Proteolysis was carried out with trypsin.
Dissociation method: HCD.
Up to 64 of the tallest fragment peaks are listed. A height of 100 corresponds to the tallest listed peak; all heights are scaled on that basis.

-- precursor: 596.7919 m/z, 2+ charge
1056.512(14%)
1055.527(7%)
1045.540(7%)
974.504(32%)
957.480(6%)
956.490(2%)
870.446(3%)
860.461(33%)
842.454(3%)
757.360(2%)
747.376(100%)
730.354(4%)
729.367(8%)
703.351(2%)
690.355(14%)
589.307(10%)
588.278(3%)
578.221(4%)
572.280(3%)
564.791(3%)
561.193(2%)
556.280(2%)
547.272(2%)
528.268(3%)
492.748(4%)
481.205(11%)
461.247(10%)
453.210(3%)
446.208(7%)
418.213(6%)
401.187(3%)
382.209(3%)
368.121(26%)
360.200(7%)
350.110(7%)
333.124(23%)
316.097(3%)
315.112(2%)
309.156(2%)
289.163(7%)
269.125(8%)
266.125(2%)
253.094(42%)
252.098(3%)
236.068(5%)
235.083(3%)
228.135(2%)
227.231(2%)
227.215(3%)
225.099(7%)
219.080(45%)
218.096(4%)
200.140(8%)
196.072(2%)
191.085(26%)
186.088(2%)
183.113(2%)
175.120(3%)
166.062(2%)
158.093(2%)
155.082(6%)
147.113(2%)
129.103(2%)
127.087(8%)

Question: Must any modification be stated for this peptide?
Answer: Yes, it is modified: oxidation on M1.

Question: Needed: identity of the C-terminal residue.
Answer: It is arginine (R).

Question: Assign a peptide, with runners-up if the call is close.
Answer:
* M[Oxidation]ANIGTQTAGGR | high, 99%

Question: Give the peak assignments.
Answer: 175.120 y1, 289.163 y3, 360.200 y4, 461.247 y5, 589.307 y6, 690.355 y7, 747.376 y8, 860.461 y9, 974.504 y10, 1045.540 y11, 219.080 b2, 333.124 b3, 446.208 b4, 158.093 y1-NH3, 572.280 y6-NH3, 729.367 y8-H2O, 730.354 y8-NH3, 842.454 y9-H2O, 956.490 y10-H2O, 957.480 y10-NH3, 155.082 b2-CH4SO, 269.125 b3-CH4SO, 315.112 b3-H2O, 316.097 b3-NH3, 382.209 b4-CH4SO, 191.085 a2, 418.213 a4, 564.791 p-CH4SO(2+), 588.278 p-NH3(2+), 186.088 AN internal, 200.140 NI-CO internal, 228.135 NI internal

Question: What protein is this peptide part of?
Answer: Polyadenylate-binding protein 1-like isoform X1 (pabpc1l, A0AC58G6B4), residues 478 to 489.

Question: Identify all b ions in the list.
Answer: b2, b3 and b4.